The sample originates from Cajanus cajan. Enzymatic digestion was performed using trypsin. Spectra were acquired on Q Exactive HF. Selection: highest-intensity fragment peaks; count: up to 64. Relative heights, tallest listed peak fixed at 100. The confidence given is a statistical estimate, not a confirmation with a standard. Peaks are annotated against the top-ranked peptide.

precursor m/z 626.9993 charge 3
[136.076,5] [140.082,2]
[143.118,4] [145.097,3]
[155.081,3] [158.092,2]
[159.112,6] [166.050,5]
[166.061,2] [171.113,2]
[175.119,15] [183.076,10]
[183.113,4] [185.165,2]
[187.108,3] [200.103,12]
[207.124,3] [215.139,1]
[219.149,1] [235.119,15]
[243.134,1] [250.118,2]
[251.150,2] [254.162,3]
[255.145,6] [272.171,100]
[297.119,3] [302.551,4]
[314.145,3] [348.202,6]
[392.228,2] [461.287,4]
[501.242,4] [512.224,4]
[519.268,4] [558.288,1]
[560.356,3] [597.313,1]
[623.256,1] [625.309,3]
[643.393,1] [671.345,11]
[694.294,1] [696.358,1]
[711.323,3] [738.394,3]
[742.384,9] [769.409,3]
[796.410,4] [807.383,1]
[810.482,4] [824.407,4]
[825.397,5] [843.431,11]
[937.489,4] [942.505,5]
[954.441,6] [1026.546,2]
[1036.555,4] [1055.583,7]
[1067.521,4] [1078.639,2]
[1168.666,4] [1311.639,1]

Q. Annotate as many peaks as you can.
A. y1 +R at 175.119, y2 +P at 272.171, y4 +ND at 501.242, y6 +GL at 671.345, y7 +A at 742.384, y8 +T at 843.431, y9 +V at 942.505, y10 +L at 1055.583, y11 +I at 1168.666, b2 +AQ at 200.103, b3 +N at 314.145, b6 +YPH at 711.323, b7 +I at 824.407, b8 +L at 937.489, b9 +V at 1036.555, y1-17 at 158.092, y2-18 at 254.162, y2-17 at 255.145, b2-17 at 183.076, b3-17 at 297.119, b6-17 at 694.294, b7-17 at 807.383, a7 at 796.410, int GL-28 at 143.118, int GL at 171.113, int PH-28 at 207.124, int PH at 235.119, int HI at 251.150, int PHI at 348.202, int PHIL at 461.287, int NYPH at 512.224, int PHILV at 560.356, imm. Y at 136.076

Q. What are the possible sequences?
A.
* AQNYPHILVTAGLNDPR, 99%

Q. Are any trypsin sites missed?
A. None present.

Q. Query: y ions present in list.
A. y1, y2, y4, y6, y7, y8, y9, y10 and y11.

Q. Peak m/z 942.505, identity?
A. The m/z 942.505 peak is y9, meaning the last 9 residues (VTAGLNDPR), charge 1+.

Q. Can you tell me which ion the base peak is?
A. m/z 272.171 is labelled y2, which refers to the last 2 residues (PR), charge 1+.